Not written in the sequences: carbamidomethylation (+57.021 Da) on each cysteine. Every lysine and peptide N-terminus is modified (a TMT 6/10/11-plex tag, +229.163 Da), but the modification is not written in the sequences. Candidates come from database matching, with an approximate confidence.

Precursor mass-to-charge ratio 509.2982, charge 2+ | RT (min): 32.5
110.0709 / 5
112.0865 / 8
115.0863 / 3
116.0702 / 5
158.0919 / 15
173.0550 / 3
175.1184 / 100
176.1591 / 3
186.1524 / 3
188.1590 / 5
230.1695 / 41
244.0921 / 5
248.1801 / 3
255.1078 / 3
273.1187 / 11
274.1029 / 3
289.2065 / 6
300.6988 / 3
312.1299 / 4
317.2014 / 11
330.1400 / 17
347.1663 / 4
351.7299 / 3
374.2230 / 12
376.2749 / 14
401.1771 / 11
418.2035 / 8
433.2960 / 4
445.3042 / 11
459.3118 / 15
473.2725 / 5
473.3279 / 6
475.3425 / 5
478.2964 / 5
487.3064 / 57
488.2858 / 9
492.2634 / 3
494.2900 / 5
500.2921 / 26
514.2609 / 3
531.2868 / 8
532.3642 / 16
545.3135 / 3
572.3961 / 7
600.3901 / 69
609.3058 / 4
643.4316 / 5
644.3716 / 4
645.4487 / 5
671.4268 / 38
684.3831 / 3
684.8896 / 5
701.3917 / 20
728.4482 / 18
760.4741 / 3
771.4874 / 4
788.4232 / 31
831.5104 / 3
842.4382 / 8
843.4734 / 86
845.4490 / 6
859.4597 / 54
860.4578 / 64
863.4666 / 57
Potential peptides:
#1 SGLLAGDR (confidence 99%)
Modifications: only the fixed ones; Cleavages seen: 7 of 7; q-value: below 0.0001; Protein's organism: Felis catus; Observed mass: 1016.582 Da; Residues whose order the peaks leave open: none
Fragment annotation: y1 at 175.12, b7 at 843.47, b4 at 600.39, b3 at 487.31, whole tag at 230.17, b5 at 671.43, precursor-H2O++ at 500.29, y7 at 701.39, b6 at 728.45, y3-NH3 at 330.14, y1-NH3 at 158.09, a3 at 459.31, b2 at 374.22, y4-NH3 at 401.18, y2-NH3 at 273.12, b1 at 317.20, y4 at 418.20, imm R-NH3 at 112.09, y5 at 531.29, a4 at 572.40, a1 at 289.21, AGD internal at 244.09, a5 at 643.43, y3 at 347.17, y6 at 644.37, y5-NH3 at 514.26, GD internal at 173.06

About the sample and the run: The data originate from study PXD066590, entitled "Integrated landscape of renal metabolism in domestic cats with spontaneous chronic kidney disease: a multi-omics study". This one is from Felis catus. Proteolysis: trypsin. The mass spectrometer was Orbitrap Fusion Lumos.